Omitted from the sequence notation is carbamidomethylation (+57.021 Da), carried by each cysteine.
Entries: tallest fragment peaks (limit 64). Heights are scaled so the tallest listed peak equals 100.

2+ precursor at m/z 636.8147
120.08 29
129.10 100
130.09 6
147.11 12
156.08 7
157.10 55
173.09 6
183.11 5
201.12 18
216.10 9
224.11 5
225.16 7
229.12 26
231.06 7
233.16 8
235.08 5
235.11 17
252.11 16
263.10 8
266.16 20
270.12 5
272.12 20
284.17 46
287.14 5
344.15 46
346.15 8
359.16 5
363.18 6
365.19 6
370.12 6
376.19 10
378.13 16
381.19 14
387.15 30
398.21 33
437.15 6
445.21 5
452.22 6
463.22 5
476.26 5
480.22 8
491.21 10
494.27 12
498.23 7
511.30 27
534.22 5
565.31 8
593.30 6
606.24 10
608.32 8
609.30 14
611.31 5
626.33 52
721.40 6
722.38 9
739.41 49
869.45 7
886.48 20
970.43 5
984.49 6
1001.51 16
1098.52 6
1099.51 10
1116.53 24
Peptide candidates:
1. [+43.0058]-LDDFLDLNHK - 99%
Modifications: carbamylation on the N-terminus | Calculated mass: 1271.6146 Da | Share of listed intensity explained: 80% | Backbone bonds with an ion: 9 of 9 | Order not shown by the fragments: none
Marked peaks:
y1+: 147.11
y2+: 284.17
y3+: 398.21
y4+: 511.30
y5+: 626.33
y6+: 739.41
y7+: 886.48
y8+: 1001.51
y9+: 1116.53
b1+: 157.10
b2+: 272.12
b3+: 387.15
b4+: 534.22
y1-NH3+: 130.09
y2-H2O+: 266.16
y3-NH3+: 381.19
y4-NH3+: 494.27
y5-H2O+: 608.32
y5-NH3+: 609.30
y6-H2O+: 721.40
y6-NH3+: 722.38
y7-NH3+: 869.45
y9-H2O+: 1098.52
y9-NH3+: 1099.51
a1+: 129.10
a3+: 359.16
internal LD-CO: 201.12
internal NH-CO: 224.11
internal LD: 229.12
internal DD: 231.06
internal DF-CO: 235.11
internal NH: 252.11
internal DF: 263.10
internal LNH: 365.19
internal DFL: 376.19
internal DDF: 378.13
internal DLNH: 480.22
internal DDFL: 491.21
imm F: 120.08

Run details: The sample was sourced from Homo sapiens. The peptides come from proteins digested with trypsin. Fragmentation method: HCD.